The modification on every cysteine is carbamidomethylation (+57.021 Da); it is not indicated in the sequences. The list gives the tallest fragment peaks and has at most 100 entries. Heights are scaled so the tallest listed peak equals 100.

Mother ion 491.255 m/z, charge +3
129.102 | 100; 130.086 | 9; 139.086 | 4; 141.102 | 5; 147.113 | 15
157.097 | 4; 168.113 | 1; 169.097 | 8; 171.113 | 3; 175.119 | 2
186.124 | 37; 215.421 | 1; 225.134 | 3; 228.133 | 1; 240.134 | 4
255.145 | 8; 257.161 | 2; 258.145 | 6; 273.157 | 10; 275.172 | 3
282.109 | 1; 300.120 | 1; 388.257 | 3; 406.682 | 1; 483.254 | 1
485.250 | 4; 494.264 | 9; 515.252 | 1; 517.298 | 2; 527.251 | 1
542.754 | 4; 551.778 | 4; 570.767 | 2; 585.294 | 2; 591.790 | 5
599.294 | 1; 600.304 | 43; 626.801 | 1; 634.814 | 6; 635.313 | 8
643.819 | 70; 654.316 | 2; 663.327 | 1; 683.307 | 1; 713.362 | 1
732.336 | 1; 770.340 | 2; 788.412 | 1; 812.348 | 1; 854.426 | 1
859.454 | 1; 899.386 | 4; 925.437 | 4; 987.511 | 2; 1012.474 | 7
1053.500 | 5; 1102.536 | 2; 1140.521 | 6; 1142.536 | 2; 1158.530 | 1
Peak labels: 129.102 = y1-H2O, 130.086 = y1-NH3, 147.113 = y1, 168.113 = b2-H2O, 169.097 = b2-NH3, 186.124 = b2, 255.145 = b3-H2O, 257.161 = y2-H2O, 258.145 = y2-NH3, 273.157 = b3, 275.172 = y2, 282.109 = internal SPD-H2O, 300.120 = internal SPD, 388.257 = y3, 485.250 = precursor-H2O+++, 494.264 = y8++, 517.298 = y4, 542.754 = b10++, 551.778 = y9++, 591.790 = y10-NH3++, 599.294 = b11++, 600.304 = y10++, 634.814 = y11-H2O++, 635.313 = y11-NH3++, 643.819 = y11++, 654.316 = b12-H2O++, 663.327 = b12++, 683.307 = internal PDQARD, 788.412 = y6, 859.454 = y7, 987.511 = y8, 1102.536 = y9
First choice: GKSPDQARDELQK
Estimated confidence: firm, 99%
PTMs: none; Theoretical neutral mass: 1470.7427 Da; Matched intensity: 84%; Backbone bonds with an ion: 10 of 12; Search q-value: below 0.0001; Neutral mass: 1470.743 Da

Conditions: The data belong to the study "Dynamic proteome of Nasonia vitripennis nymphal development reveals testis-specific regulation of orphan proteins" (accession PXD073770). The sample is from Nasonia vitripennis. The protein sample was treated with trypsin for digestion. Spectra were acquired on Q Exactive HF.